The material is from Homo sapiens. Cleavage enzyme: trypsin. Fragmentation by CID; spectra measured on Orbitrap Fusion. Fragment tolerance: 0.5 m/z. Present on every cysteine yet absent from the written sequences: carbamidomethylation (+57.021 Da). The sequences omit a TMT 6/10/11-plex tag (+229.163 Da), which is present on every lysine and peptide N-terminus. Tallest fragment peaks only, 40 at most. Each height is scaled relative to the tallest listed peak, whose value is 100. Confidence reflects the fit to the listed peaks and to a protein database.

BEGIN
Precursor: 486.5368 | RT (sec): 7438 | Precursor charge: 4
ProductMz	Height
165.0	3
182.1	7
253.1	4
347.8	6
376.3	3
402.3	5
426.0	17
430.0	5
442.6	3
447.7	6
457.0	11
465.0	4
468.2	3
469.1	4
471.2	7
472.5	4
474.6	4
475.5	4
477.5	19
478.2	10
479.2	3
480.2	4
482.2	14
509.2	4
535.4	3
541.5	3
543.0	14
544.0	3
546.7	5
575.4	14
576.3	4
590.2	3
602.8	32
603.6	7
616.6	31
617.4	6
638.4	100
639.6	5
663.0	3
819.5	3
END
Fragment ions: y5+ (575.4), b7++ (543.0), b8++ (616.6), b9+++ (457.0), b6-H2O++ or y8-H2O++ (477.5), y5+ iso1 (576.3)
Putative peptide: LRETEILFHSSLLR
Match confidence: highly likely, 90%
Alternatives: none close
Mods: only the fixed ones; Chemical formula: C85[13C]4H148N23[15N]O24; Calculated monoisotopic mass: 1942.1203 Da; Error: -1.1 ppm; Intensity explained: 24%; Bond coverage: 3 of 13; Protein match: Nucleolar protein 6 (NOL6, Q9H6R4); Protein positions: 72-85